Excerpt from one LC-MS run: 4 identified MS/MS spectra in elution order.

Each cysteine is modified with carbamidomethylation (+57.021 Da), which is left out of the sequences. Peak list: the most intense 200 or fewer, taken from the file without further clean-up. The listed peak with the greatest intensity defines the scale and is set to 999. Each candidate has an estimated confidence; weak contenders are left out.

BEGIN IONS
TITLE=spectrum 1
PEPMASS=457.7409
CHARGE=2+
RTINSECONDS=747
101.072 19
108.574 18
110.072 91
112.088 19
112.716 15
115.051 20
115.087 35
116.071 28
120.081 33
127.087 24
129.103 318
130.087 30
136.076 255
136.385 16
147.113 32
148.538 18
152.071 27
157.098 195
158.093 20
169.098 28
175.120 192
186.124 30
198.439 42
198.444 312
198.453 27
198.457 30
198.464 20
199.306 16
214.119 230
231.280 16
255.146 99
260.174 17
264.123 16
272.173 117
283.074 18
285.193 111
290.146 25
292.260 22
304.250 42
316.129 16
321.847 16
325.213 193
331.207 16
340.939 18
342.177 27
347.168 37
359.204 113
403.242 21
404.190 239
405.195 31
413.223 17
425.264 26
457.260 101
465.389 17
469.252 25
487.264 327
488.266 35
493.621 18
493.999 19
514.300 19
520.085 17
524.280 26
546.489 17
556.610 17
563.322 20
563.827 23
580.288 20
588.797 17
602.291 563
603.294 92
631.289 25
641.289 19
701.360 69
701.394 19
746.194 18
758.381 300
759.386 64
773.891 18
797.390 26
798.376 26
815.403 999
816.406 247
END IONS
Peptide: VGGVDQSPR (99%)
Calculated mass: 913.4617 Da
Cleavages seen: 8 of 8
Peak annotations: y8 815.403, y5 602.291, y4 487.264, a2 129.103, y7 758.381, y8 iso1 816.406, b3 214.119, b2 157.098, y1 175.120, y2 272.173, y3 359.204, y2-NH3 255.146, y5 iso1 603.294, y6 701.360, y7 iso1 759.386, y4 iso1 488.266, a3 186.124, y3-NH3 342.177, y8-H2O 797.390, y8-NH3 798.376, y4-H2O 469.252, y1-NH3 158.093, internal GG 115.051, Q immonium 101.072, R-NH3 immonium 112.088

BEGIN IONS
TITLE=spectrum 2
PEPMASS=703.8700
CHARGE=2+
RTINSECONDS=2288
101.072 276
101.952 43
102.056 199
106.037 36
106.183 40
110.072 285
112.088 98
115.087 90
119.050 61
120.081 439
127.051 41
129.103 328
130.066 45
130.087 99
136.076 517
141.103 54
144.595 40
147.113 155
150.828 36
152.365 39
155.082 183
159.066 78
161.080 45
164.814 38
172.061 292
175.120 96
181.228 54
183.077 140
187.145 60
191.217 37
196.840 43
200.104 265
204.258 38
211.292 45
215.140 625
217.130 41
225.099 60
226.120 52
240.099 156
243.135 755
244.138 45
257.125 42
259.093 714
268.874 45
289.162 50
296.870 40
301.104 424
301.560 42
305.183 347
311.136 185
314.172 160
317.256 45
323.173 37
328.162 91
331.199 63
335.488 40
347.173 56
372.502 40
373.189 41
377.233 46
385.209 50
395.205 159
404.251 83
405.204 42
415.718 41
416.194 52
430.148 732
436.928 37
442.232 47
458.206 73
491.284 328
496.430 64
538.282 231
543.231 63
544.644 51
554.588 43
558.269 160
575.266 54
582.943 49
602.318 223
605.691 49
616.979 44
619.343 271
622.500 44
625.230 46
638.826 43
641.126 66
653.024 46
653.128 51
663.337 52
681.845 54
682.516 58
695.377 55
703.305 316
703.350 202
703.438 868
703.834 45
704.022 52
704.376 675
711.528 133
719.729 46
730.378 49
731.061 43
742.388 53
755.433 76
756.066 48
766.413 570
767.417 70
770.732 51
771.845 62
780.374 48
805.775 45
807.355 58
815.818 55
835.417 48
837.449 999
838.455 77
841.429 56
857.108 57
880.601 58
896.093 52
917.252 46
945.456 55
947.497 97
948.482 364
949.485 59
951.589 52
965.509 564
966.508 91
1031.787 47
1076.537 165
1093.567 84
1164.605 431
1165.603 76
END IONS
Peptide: LEAQQAFQSVGTK (99%)
Calculated mass: 1405.7201 Da
Cleavages seen: 10 of 12
Peak annotations: y8 837.449, b2 243.135, a2 215.140, y7 766.413, y9 965.509, F immonium 120.081, y11 1164.605, y9-NH3 948.482, y3 305.183, y1-H2O 129.103, y5 491.284, Q immonium 101.072, y6 619.343, internal AQ 200.104, y10-H2O++ 538.282, y6-NH3 602.318, E immonium 102.056, y10-NH3 1076.537, b3 314.172, y1 147.113, y1-NH3 130.087, y9-H2O 947.497, y9 iso1 966.508, internal AQQ 328.162, y10 1093.567, y4 404.251, y8 iso1 838.455, y11 iso1 1165.603, y7 iso1 767.417, y9-NH3 iso1 949.485, internal QAF 347.173, b4 442.232, b2 iso1 244.138, internal QQ 257.125

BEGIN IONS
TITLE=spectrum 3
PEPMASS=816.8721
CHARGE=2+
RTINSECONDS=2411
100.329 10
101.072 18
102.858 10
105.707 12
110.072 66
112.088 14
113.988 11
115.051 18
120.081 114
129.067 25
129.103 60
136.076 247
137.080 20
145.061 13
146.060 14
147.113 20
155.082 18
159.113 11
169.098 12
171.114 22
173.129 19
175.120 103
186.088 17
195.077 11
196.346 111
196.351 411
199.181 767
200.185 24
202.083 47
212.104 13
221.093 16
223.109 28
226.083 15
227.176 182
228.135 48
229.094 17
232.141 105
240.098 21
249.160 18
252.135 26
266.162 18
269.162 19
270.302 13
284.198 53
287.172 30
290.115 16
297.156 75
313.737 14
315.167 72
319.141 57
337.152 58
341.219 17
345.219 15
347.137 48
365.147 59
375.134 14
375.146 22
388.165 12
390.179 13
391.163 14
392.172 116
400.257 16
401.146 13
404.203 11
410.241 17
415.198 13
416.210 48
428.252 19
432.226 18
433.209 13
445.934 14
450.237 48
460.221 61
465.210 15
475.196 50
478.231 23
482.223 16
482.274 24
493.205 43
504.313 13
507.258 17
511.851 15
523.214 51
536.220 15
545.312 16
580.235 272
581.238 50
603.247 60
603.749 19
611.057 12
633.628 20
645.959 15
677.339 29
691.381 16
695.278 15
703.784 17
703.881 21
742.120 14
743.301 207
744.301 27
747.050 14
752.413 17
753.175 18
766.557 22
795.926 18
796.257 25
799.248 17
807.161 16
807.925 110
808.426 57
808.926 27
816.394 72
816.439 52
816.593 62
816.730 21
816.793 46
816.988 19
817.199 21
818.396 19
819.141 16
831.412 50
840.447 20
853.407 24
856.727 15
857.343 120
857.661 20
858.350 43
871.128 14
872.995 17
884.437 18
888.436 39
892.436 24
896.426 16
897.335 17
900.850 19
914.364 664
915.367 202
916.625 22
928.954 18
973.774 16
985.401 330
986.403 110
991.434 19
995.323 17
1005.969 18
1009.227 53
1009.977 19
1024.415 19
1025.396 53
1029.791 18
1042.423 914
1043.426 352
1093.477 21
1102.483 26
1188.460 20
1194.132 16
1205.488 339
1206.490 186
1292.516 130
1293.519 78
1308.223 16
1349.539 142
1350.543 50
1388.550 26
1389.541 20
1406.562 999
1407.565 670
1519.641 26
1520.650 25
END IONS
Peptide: IIGGSYGAGNYGMCGR (99%)
Calculated mass: 1631.7184 Da
Cleavages seen: 15 of 15
Peak annotations: y14 1406.562, y10 1042.423, a2 199.181, y14 iso1 1407.565, y8 914.364, y10 iso1 1043.426, y11 1205.488, y9 985.401, y5 580.235, Y immonium 136.076, y6 743.301, y8 iso1 915.367, y11 iso1 1206.490, b2 227.176, y13 1349.539, y12 1292.516, y7 857.343, y3 392.172, y9 iso1 986.403, y2 232.141, y1 175.120, y12 iso1 1293.519, internal IGGS 315.167, y11++ 603.247, internal GGSY 365.147, b3 284.198, y10-NH3 1025.396, y4 523.214, y5 iso1 581.238, y13 iso1 1350.543, internal IGG 228.135, internal GGS 202.083, y9++ 493.205, y7 iso1 858.350, y6 iso1 744.301, y14-H2O 1388.550, y15 1519.641, y15 iso1 1520.650, internal GA 129.067, a2 iso1 200.185, internal IG 171.114, y3-NH3 375.146, y11-NH3 1188.460, Y immonium iso1 137.080, y11++ iso1 603.749, b5 428.252, internal GA-CO 101.072, internal GG 115.051, b4 341.219, b5-H2O 410.241, internal GAG 186.088, y8-NH3 897.335, y14++ 703.784, internal YG 221.093, a5 400.257, y14-NH3++ 695.278, R-NH3 immonium 112.088, internal GS 145.061

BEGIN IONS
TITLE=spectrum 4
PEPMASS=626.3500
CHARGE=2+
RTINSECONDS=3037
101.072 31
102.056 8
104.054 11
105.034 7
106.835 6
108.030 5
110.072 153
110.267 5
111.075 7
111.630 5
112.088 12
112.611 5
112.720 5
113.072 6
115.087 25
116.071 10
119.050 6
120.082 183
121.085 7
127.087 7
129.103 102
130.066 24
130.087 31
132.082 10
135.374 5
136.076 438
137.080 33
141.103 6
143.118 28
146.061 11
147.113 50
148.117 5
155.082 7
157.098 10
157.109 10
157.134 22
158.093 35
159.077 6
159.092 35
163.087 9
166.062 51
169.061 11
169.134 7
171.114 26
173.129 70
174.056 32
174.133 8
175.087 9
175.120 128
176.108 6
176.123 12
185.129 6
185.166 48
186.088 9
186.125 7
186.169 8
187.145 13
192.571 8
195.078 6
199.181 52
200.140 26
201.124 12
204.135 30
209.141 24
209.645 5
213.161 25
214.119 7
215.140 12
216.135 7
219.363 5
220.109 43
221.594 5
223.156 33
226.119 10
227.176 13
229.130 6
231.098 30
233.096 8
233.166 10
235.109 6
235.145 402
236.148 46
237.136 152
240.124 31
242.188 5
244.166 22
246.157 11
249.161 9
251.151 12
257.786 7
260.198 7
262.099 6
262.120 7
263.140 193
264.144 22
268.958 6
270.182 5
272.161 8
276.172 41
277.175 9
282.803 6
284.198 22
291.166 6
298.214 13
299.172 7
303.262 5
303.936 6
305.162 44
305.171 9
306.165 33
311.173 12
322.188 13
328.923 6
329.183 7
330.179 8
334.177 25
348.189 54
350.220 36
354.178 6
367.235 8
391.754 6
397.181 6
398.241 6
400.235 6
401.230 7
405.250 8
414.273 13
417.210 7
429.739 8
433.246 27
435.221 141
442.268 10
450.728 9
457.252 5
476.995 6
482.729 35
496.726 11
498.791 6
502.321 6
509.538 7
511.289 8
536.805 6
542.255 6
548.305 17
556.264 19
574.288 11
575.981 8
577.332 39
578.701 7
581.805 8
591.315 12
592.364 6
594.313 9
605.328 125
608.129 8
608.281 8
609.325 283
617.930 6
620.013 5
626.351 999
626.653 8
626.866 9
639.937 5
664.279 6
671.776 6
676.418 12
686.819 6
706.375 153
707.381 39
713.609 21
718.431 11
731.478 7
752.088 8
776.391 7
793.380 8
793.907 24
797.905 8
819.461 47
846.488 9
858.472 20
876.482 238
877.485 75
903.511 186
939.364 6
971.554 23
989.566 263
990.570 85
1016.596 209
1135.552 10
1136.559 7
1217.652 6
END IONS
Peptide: YVIGLTGISGSGK (90%)
Calculated mass: 1250.6871 Da
Cleavages seen: 11 of 12
Peak annotations: parent++ 626.351, Y immonium 136.076, a2 235.145, y11 989.566, y10 876.482, b2 263.140, y8 706.375, y5 435.221, y7 605.328, y1-H2O 129.103, y11 iso1 990.570, y10 iso1 877.485, internal IS-CO 173.129, y4 348.189, y1 147.113, internal VI-CO 185.166, y9 819.461, a2 iso1 236.148, y8 iso1 707.381, Y immonium iso1 137.080, y1-NH3 130.087, y2 204.135, internal IG-CO 143.118, b4 433.246, internal IG 171.114, internal VI 213.161, y11-H2O 971.554, internal IGL 284.198, b2 iso1 264.144, y10-H2O 858.472, y6 548.305, internal LT-CO 187.145, internal IS 201.124, internal LT 215.140, internal VI-CO iso1 186.169, a4 405.250, y10-H2O++ 429.739, internal IS-CO iso1 174.133, y4-H2O 330.179, internal GLT 272.161, y5-H2O 417.210, internal GLTG 329.183, y2-H2O 186.125, y9-H2O++ 401.230, y3 291.166, internal TG 159.077, internal VIG 270.182, y1 iso1 148.117

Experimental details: This one is from Homo sapiens. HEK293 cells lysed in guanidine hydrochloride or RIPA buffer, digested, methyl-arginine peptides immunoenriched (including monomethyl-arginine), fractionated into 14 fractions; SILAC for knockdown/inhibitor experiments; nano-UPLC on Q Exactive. Sample conditions: strain: HEK293; material: cells; fraction: 13. The fragmentation method was HCD.